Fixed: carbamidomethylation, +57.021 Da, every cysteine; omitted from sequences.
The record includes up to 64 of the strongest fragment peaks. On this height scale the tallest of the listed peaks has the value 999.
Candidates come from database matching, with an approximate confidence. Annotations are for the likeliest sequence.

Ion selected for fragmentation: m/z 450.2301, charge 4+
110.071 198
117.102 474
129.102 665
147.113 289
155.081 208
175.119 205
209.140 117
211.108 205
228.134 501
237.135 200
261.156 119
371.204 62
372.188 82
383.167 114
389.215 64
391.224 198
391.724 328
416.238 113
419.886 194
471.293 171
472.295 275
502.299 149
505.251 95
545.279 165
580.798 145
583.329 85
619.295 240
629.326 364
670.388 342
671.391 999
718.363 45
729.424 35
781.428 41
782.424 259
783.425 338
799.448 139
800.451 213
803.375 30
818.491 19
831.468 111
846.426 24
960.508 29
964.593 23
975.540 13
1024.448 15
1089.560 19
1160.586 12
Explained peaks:
y1 +R	175.12
y7	831.47
y7(2+)	416.24
y8 +E	960.51
y9 +E	1089.56
y9(2+)	545.28
y10 +A	1160.59
y10(2+)	580.80
y11(2+) +P	629.33
y11(3+)	419.89
Plausible peptides: {"ASDPGLPAEEPKEKSSR": "highly likely"}
Elemental formula: C75H124N22O29; Matched intensity: 16%; Cleavages seen: 6 of 16; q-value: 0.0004; Measured neutral mass: 1796.891 Da

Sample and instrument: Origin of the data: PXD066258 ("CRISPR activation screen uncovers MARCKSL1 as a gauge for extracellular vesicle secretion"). This one is from Homo sapiens. Cleavage enzyme: trypsin. Fragmentation technique: HCD.